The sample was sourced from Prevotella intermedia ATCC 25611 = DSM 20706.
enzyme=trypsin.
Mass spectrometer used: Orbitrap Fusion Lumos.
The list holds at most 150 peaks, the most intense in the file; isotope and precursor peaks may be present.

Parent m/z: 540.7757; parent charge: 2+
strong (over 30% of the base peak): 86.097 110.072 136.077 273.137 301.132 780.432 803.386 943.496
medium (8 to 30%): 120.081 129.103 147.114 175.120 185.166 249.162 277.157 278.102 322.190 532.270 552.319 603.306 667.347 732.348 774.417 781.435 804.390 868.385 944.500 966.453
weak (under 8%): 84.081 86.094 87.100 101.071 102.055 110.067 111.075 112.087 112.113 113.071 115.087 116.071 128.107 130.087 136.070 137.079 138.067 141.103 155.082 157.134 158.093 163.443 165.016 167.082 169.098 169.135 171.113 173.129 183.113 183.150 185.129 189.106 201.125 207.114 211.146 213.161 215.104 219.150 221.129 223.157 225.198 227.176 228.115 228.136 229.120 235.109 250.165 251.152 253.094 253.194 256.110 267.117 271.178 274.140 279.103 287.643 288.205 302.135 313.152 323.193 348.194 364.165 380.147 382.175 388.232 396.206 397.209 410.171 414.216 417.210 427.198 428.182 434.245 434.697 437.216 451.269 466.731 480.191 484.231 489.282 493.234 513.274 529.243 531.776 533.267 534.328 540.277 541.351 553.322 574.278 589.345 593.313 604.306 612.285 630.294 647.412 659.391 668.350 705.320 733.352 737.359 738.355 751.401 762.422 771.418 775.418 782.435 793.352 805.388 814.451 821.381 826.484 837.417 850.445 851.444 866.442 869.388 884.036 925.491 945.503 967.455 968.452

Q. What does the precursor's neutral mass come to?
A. A neutral mass of 1079.537 Da follows from (m/z − 1.00728) × 2.

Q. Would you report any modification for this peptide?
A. Nope.

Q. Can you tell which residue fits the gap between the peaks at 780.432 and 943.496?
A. Here the gap is 163.064, a match for tyrosine (Y) with its residue mass of 163.063.

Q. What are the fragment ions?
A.
* 110.072 = immonium H
* 943.496 = y7
* 780.432 = y6
* 273.137 = a2
* 86.097 = immonium L/I
* 136.077 = immonium Y
* 301.132 = b2
* 552.319 = y4
* 944.500 = y7 iso1
* 667.347 = y5
* 781.435 = y6 iso1
* 175.120 = y1
* 532.270 = prec-17^2
* 396.206 = b3-18
* 553.322 = y4 iso1
* 668.350 = y5 iso1
* 229.120 = internal ID
* 531.776 = prec-18^2
* 201.125 = internal ID-28
* 271.178 = y2-17
* 111.075 = immonium H iso1
* 945.503 = y7 iso2
* 302.135 = b2 iso1
* 274.140 = a2 iso1
* 137.079 = immonium Y iso1
* 158.093 = y1-17
* 414.216 = b3
* 451.269 = y3
* 288.205 = y2
* 112.087 = immonium R-17
* 493.234 = internal YIDT
* 793.352 = b6
* 529.243 = b4
* 397.209 = b3-18 iso1
* 434.245 = y3-17
* 925.491 = y7-18
* 612.285 = b5-18
* 782.435 = y6 iso2
* 380.147 = internal DTY
* 87.100 = immonium L/I iso1
* 630.294 = b5
* 762.422 = y6-18

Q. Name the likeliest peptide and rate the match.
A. HYIDTYLR (prob. 0.99)
Looks chimeric with: LYAEAGWNR, charge 2, m/z 540.27; its peaks: b2 277.157, b3 348.194, y5 603.306, y6 732.348, y7 803.386, y8 966.453